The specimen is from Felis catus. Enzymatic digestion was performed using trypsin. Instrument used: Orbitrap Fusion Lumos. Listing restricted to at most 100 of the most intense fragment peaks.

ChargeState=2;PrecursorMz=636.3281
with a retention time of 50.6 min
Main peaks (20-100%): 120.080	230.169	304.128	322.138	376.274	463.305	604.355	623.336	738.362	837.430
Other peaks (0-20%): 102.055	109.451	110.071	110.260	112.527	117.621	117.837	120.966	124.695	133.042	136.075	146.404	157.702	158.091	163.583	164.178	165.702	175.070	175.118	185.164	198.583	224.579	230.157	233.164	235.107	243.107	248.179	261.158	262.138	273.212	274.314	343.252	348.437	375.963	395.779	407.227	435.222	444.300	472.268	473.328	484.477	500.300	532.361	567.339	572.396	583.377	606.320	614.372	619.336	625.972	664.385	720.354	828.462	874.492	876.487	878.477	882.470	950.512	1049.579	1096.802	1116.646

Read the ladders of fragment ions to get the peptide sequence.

Given a precursor m/z of 636.3281 and a charge of 2+, the neutral mass equals 1270.642 Da.

y ladder, read from the C-terminal end, beginning with water plus a proton (19.018):
y1 376.274: +357.256 = K(+229.16)
y2 463.305: +87.031 = S
y3 623.336: +160.031 = C(+57.02)
y4 738.362: +115.026 = D
y5 837.430: +99.068 = V
y6 950.512: +113.082 = L/I
Subtract the last y ion from the whole peptide (MH+): 321.14 = a gap, not read here

b series, read from the N-terminus, beginning at a proton (1.007):
b2 175.070: +174.063 = tentatively S + S
b3 322.138: +147.068 = F
b4 435.222: +113.084 = L/I

So far the sequence reads [gap 174.063]FLVDC[Carbamidomethyl]SK[TMT6plex], with masses in place of the unread parts. Leu and Ile weigh the same, so both are written L.

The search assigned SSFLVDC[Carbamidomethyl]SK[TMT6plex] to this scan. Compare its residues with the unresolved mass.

The gap of 174.063 is SS, calculated 174.064.
The peptide's calculated mass is 1270.643 Da.

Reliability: near certain
Fragment assignments:
120.080  F immonium
133.042  C(cam) immonium
175.070  b2
230.169  whole tag
233.164  int. FL-CO
235.107  int. SF
261.158  int. FL
304.128  b3-H2O
322.138  b3
376.274  y1
407.227  a4
435.222  b4
463.305  y2
623.336  y3
720.354  y4-H2O
738.362  y4
837.430  y5
950.512  y6